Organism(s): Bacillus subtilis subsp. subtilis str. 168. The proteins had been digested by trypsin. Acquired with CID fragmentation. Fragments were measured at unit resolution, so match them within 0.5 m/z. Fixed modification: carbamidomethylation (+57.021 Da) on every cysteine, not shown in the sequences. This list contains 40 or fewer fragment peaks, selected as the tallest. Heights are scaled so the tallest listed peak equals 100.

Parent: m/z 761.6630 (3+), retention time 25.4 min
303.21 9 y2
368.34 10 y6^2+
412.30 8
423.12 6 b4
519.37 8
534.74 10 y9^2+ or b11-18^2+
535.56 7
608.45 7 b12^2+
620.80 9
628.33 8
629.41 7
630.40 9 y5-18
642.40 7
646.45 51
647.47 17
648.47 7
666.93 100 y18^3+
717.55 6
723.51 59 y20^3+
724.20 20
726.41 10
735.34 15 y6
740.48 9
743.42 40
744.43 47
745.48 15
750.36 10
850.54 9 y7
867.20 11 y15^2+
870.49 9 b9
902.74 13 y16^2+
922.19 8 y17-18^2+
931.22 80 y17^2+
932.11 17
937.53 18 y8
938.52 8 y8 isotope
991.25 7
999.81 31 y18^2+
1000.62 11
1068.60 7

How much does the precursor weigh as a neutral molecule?
Multiplying (m/z − 1.00728) by 3 gives a neutral mass of 2281.967 Da.

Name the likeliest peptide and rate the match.
1. DGIHGATFASEEMSDSSEEKR	very strong

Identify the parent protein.
Phosphoribosylformylglycinamidine synthase subunit PurL (purL, P12042), residues 221 to 241.

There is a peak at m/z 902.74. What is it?
m/z 902.74, ion y16^2+, the last 16 residues (ATFASEEMSDSSEEKR), charge 2+.

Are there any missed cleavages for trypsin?
1 in total, after K20.